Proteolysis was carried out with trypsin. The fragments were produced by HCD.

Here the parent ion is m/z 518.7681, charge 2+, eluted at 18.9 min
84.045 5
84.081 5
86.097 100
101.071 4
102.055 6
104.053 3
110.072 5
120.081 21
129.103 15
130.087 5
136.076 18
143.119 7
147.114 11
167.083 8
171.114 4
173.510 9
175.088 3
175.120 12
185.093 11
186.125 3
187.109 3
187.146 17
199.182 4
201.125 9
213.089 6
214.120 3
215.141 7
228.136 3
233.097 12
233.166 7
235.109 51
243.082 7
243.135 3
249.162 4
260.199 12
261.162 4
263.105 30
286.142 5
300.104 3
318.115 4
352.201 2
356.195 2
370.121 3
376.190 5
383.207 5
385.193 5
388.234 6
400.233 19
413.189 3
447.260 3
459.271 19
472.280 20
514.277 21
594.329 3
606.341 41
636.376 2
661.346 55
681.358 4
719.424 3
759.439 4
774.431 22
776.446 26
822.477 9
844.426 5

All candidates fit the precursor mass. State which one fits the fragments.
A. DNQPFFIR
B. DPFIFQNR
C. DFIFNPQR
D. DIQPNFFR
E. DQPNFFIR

Candidate C, DFIFNPQR. The b and y ions that match come to 1 for A, 2 for B, 7 for C, 1 for D and 1 for E.

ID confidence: almost certain, 98%
Annotated peaks:
y1 +R	175.120
y3 +PQ	400.233
y4 +N	514.277
y5 +F	661.346
y6 +I	774.431
b2 +DF	263.105
b3 +I	376.190
y3-NH3	383.207
a2	235.109
int(FI-CO)	233.166
int(FI)	261.162
imm(Q-NH3)	84.045
imm(L/I)	86.097
imm(Q)	101.071
imm(F)	120.081